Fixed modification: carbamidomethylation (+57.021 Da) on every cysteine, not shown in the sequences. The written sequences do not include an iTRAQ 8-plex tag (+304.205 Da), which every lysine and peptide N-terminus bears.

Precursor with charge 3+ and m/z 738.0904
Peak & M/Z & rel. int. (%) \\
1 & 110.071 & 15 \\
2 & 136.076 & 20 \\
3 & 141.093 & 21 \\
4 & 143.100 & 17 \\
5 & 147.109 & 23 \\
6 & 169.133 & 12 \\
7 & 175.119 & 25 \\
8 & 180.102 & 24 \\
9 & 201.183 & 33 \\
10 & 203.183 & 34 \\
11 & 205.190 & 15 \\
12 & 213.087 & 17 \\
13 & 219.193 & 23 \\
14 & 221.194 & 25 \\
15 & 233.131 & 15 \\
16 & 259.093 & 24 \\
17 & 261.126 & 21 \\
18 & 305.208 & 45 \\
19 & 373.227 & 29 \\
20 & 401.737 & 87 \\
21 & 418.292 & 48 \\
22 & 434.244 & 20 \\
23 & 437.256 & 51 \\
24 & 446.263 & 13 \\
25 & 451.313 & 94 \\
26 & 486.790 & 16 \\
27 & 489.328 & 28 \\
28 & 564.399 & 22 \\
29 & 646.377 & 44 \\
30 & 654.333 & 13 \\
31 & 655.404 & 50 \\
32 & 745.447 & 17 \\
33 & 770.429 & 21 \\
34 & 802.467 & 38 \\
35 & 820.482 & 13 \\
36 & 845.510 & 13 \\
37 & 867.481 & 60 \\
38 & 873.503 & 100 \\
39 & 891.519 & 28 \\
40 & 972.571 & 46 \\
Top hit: GGLNVGAVLM[Oxidation]LPDGFK 0.99
Modifications: oxidation on M10
Error: -2.4 ppm
From protein: Cytochrome f (petA, B0JXB8)
Residues: 112-127
Stretches of unproven order: G1-N4, L9-L11, G14-F15
Fragment ions:
- 305.208: cleaved tag
- 434.244: y5++
- 451.313: y1
- 646.377: b4
- 655.404: y3
- 745.447: b5
- 770.429: y4
- 802.467: b6
- 845.510: a7
- 867.481: y5
- 873.503: b7
- 972.571: b8

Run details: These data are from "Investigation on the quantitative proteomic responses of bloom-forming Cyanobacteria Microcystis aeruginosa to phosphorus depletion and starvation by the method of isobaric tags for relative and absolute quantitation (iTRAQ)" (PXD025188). The sample material stems from Microcystis aeruginosa. The sample: strain: FACHB-905; material: cells; medium: BG-11 with varied phosphorus; time: 7 days; mixed conditions: phosphorus 5.4 mg/L (2 replicates), 0.054 mg/L (3 replicates), 0 mg/L (3 replicates); fraction: SCX fraction 9. The enzyme used for digestion was trypsin. The instrument in this experiment was Q Exactive HF; ions were fragmented by HCD.